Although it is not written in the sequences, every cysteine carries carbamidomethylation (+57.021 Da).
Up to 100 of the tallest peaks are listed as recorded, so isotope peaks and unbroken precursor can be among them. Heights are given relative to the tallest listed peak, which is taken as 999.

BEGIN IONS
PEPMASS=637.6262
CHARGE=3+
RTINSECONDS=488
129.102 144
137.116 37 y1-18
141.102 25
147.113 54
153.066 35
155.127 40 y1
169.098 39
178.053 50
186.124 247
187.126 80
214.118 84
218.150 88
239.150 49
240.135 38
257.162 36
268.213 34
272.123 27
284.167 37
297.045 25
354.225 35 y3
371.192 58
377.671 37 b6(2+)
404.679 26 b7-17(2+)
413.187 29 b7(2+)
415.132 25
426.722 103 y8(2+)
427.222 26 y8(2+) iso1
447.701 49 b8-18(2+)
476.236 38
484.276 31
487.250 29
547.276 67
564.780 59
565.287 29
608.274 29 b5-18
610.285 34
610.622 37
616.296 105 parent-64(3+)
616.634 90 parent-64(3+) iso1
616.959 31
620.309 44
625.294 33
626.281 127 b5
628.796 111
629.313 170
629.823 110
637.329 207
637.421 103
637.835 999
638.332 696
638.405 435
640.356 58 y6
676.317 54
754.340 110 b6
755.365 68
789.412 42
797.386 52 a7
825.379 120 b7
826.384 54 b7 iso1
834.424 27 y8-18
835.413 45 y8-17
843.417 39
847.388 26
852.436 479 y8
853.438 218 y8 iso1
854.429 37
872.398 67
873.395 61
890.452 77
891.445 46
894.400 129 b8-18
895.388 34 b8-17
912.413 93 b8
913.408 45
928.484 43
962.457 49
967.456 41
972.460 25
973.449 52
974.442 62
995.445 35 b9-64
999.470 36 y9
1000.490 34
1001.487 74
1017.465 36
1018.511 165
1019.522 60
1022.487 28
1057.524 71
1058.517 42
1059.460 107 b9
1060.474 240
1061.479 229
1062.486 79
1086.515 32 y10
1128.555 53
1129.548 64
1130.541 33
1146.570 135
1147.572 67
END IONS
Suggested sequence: ER[+10.0083]NTDQASM[+15.9949]PDNTAAQK[+8.0142] - secure
Modifications: a heavy SILAC label on R2, oxidation on M9 and a heavy SILAC label on K17
Explained intensity: 26%
Backbone bonds with an ion: 8 of 16
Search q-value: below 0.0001
Observed mass: 1909.857 Da
Stretches of unproven order: E1-D5, P10-D11, N12-A14, A15-Q16

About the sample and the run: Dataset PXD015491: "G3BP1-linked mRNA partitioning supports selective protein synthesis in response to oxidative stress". The sample derives from Homo sapiens. Cleavage enzyme: trypsin. Precursors were fragmented using HCD; instrument: Orbitrap Fusion Lumos.